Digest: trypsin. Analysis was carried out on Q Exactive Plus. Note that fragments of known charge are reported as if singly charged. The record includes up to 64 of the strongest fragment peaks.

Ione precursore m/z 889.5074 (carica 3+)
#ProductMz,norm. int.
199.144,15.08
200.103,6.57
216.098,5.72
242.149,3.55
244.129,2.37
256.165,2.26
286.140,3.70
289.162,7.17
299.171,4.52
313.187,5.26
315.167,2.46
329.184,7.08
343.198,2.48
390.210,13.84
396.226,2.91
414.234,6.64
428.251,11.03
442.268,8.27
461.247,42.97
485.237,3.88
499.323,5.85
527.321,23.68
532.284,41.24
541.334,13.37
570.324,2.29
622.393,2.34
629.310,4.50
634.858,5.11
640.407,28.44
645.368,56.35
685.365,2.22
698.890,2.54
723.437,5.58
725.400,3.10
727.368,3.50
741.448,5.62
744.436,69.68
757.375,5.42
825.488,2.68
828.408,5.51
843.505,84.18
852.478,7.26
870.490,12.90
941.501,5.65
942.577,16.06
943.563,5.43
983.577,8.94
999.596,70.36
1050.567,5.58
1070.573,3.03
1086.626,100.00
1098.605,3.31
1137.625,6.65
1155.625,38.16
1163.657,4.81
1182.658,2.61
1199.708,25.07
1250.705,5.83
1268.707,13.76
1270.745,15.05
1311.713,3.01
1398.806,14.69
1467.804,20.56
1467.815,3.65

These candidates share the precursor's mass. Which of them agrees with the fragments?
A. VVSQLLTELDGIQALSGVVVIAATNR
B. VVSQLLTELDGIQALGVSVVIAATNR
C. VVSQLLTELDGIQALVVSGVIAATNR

VVSQLLTELDGIQALSGVVVIAATNR, labeled A. Per candidate, the matched b and y ions number 24 for A, 22 for B and 21 for C.

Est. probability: 99%
Fragment assignments:
- 199.144: b2
- 200.103: int(QA)
- 216.098: int(SQ)
- 242.149: int(QL)
- 244.129: int(SGV)
- 256.165: int(GVV)
- 286.140: int(LDG)
- 289.162: y2
- 299.171: int(GIQ)
- 313.187: int(IQA)
- 315.167: int(VSQ)
- 329.184: int(SQL)
- 343.198: int(SGVV)
- 390.210: y3
- 396.226: b4-H2O
- 414.234: b4
- 428.251: int(VSQL)
- 442.268: int(SQLL)
- 461.247: y4
- 499.323: a5
- 527.321: b5
- 532.284: y5
- 622.393: b6-H2O
- 640.407: b6
- 645.368: y6
- 723.437: b7-H2O
- 741.448: b7
- 744.436: y7
- 825.488: y8-H2O
- 843.505: y8
- 852.478: b8-H2O
- 870.490: b8
- 942.577: y9
- 983.577: b9
- 999.596: y10
- 1086.626: y11
- 1098.605: b10
- 1137.625: b11-H2O
- 1155.625: b11
- 1182.658: y23-NH3++
- 1199.708: y12
- 1250.705: b12-H2O
- 1268.707: b12
- 1270.745: y13
- 1398.806: y14
- 1467.804: b14